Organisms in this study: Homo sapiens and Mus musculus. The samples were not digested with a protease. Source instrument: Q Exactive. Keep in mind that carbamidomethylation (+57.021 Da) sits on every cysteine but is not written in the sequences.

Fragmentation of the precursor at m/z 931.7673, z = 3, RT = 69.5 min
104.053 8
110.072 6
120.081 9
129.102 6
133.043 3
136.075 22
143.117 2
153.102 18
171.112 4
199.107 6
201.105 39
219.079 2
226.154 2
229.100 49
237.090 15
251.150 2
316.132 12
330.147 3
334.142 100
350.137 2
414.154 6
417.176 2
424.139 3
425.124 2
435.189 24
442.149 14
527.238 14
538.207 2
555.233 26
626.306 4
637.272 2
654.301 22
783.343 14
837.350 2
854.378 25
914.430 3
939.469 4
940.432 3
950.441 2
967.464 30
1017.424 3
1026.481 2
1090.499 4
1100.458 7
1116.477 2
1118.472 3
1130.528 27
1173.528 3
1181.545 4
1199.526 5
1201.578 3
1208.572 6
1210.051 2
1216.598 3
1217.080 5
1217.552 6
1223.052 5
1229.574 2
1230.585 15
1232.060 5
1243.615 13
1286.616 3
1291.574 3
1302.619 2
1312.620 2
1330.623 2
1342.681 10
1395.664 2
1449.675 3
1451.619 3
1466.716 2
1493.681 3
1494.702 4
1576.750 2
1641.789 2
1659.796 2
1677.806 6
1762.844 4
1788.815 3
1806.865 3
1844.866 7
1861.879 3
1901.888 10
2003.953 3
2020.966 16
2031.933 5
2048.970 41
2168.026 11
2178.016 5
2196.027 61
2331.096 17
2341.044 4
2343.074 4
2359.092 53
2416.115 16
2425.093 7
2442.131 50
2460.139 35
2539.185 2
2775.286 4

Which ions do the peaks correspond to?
{"237.090": "y2+ +MS", "334.142": "y3+ +P", "435.189": "y4+ +T", "1291.574": "y11+", "442.149": "b4+", "555.233": "b5+ +L", "654.301": "b6+ +V", "783.343": "b7+ +E", "854.378": "b8+ +A", "967.464": "b9+ +L", "1130.528": "b10+ +Y", "1243.615": "b11+ +L", "1342.681": "b12+ +V", "1844.866": "b16+", "1901.888": "b17+ +G", "2048.970": "b18+ +F", "2196.027": "b19+ +F", "2359.092": "b20+ +Y", "2460.139": "b21+ +T", "1230.585": "b21++", "219.079": "y2-H2O+", "316.132": "y3-H2O+", "417.176": "y4-H2O+", "424.139": "b4-H2O+", "914.430": "b16-NH3++", "2031.933": "b18-NH3+", "2178.016": "b19-H2O+", "2442.131": "b21-H2O+", "2539.185": "b22-H2O+", "133.043": "a1+", "414.154": "a4+", "527.238": "a5+", "626.306": "a6+", "939.469": "a9+", "2020.966": "a18+", "2168.026": "a19+", "2331.096": "a20+", "171.112": "int(TP-CO)", "199.107": "int(TP)", "201.105": "int(PM-CO)", "229.100": "int(PM)", "251.150": "int(HL)", "330.147": "int(TPM)", "104.053": "Imm-M", "110.072": "Imm-H", "120.081": "Imm-F", "136.075": "Imm-Y"}

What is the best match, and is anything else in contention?
1. CGSHLVEALYLVCGERGFFYTPMS (almost certain, 99%)

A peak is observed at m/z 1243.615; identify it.
The peak at m/z 1243.615 is the ion b11+, which here means the first 11 residues (CGSHLVEALYL), charge 1+.

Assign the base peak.
m/z 334.142 is identified as y3+, representing the last 3 residues (PMS), charge 1+.